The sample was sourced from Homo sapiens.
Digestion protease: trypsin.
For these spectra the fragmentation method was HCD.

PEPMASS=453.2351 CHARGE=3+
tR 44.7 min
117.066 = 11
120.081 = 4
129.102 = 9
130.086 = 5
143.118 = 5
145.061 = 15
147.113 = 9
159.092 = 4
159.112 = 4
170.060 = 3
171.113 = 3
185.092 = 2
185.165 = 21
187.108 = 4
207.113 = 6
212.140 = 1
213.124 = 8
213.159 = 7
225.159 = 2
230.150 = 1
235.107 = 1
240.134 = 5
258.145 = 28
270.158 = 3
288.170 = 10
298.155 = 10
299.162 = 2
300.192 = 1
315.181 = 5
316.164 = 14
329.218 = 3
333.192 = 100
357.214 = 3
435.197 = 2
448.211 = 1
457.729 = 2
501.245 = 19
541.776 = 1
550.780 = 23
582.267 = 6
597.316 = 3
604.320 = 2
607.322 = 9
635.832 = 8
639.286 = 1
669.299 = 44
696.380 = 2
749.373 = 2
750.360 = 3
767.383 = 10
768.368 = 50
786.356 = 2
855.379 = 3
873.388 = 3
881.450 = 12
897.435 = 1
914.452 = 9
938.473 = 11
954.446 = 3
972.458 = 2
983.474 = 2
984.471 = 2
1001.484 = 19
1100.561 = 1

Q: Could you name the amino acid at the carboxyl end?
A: K, that is, lysine.

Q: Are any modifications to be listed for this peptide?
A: Modifications to report: none.

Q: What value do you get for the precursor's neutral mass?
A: It is 1356.683 Da, since (m/z − 1.00728) × 3 gives that value.

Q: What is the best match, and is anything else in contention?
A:
1. SGLVSFYRDWK (0.99)

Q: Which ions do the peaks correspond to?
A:
| m/z | ion |
|---|---|
| 117.07 | a2+ |
| 120.08 | imm. F |
| 129.10 | y1-H2O+ |
| 130.09 | y1-NH3+ |
| 143.12 | internal GL-CO |
| 145.06 | b2+ |
| 147.11 | y1+ |
| 159.09 | imm. W |
| 159.11 | internal VS-CO |
| 171.11 | internal GL |
| 185.17 | internal LV-CO |
| 187.11 | internal VS |
| 207.11 | internal SF-CO |
| 213.16 | internal LV |
| 230.15 | a3+ |
| 235.11 | internal SF |
| 240.13 | b3-H2O+ |
| 258.15 | b3+ |
| 300.19 | internal LVS |
| 315.18 | y2-H2O+ |
| 316.16 | y2-NH3+ |
| 329.22 | a4+ |
| 333.19 | y2+ |
| 357.21 | b4+ |
| 435.20 | internal YRD |
| 457.73 | y6++ |
| 501.25 | y7++ |
| 541.78 | y8-H2O++ |
| 550.78 | y8++ |
| 582.27 | internal FYRD |
| 604.32 | y4+ |
| 607.32 | y9++ |
| 635.83 | y10++ |
| 749.37 | y5-H2O+ |
| 750.36 | y5-NH3+ |
| 767.38 | y5+ |
| 914.45 | y6+ |
| 983.47 | y7-H2O+ |
| 984.47 | y7-H2O+ 13C |
| 1001.48 | y7+ |
| 1100.56 | y8+ |

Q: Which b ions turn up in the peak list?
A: b2, b3 and b4.

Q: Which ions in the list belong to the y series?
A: y1, y2, y4, y5, y6, y7, y8, y9 and y10.

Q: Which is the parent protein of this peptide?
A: Angiopoietin-related protein 7 (ANGPTL7, O43827), residues 179 to 189.

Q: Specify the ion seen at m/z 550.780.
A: The peak at m/z 550.780 is assigned to y8++, which represents the last 8 residues (VSFYRDWK), charge 2+.